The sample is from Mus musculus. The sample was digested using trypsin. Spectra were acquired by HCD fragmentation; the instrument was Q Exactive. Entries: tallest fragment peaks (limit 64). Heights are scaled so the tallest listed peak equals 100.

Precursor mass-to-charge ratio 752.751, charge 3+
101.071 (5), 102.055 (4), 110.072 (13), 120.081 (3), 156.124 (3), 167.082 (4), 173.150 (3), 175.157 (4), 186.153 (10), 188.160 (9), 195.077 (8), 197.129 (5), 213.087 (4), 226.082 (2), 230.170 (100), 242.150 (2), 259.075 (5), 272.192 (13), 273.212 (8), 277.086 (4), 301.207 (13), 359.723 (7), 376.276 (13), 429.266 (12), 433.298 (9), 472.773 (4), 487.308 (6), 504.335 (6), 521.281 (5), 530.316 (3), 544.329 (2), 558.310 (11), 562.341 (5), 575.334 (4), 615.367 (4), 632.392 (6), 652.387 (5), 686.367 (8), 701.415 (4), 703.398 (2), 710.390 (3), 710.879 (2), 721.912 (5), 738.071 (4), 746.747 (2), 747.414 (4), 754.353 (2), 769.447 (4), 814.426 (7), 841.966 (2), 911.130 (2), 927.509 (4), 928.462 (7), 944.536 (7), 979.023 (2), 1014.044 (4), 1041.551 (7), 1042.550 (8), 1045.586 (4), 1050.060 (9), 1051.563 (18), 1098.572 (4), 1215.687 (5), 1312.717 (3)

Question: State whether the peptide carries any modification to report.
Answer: Affirmative: a TMT 6/10/11-plex tag on the N-terminus and a TMT 6/10/11-plex tag on K16.

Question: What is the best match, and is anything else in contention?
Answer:
#1 (tmt)-AQEQQNLGLTPEREGK(tmt) (0.99)

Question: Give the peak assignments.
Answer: 101.071 = imm(Q); 102.055 = imm(E); 230.170 = cleaved tag; 273.212 = a1; 301.207 = b1; 359.723 = y4^2; 376.276 = y1; 429.266 = b2; 433.298 = y2; 472.773 = y6^2; 530.316 = a3; 544.329 = y3-H2O; 558.310 = b3; 562.341 = y3; 686.367 = b4; 701.415 = y4-NH3; 721.912 = y11^2; 746.747 = prec-H2O^3; 814.426 = b5; 927.509 = y6-NH3; 928.462 = b6; 944.536 = y6; 1041.551 = b7; 1042.550 = b7 M+1; 1045.586 = y7; 1098.572 = b8; 1215.687 = y9; 1312.717 = b10

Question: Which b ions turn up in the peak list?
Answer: b1, b2, b3, b4, b5, b6, b7, b8 and b10.

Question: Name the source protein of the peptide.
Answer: Voltage-dependent calcium channel gamma-6 subunit (Cacng6, Q8VHW3), residues 23 to 38.